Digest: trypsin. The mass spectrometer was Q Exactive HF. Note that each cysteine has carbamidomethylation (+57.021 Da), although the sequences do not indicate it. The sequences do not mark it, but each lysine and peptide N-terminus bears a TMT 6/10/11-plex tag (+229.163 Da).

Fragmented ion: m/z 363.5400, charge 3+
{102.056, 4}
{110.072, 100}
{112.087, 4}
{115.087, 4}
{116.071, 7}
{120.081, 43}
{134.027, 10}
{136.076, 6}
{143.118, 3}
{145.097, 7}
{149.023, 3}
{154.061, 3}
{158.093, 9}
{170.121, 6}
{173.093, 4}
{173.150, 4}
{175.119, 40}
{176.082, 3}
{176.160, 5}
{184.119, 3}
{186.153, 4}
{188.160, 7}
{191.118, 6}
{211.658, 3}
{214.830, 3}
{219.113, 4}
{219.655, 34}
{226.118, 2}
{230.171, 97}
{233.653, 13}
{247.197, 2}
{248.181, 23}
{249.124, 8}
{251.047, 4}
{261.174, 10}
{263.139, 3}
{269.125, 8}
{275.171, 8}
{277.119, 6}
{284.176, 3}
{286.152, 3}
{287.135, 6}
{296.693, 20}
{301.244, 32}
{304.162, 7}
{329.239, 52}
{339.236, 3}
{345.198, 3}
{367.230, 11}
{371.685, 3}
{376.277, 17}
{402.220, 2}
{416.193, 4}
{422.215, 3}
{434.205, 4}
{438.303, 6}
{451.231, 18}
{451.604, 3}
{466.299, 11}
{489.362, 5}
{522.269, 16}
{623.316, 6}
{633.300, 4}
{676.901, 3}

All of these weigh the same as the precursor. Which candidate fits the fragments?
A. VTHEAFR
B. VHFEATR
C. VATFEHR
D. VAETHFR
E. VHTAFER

Answer: E (VHTAFER). Matched fragment ions of the b and y series: 4 for A, 5 for B, 2 for C, 2 for D and 10 for E.

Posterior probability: 0.99
Fragment assignments: 175.119 y1 +R | 304.162 y2 +E | 451.231 y3 +F | 226.118 y3^2+ | 522.269 y4 +A | 623.316 y5 +T | 329.239 b1 +V | 466.299 b2 +H | 233.653 b2^2+ | 284.176 b3^2+ +T | 158.093 y1-NH3 | 286.152 y2-H2O | 287.135 y2-NH3 | 434.205 y3-NH3 | 371.685 y6-H2O^2+ | 275.171 b3-H2O^2+ | 301.244 a1 | 438.303 a2 | 145.097 int(TA-CO) | 173.093 int(TA) | 191.118 int(AF-CO) | 219.113 int(AF) | 249.124 int(FE-CO) | 277.119 int(FE) | 102.056 imm E | 110.072 imm H | 112.087 imm R-NH3 | 120.081 imm F | 230.171 whole tag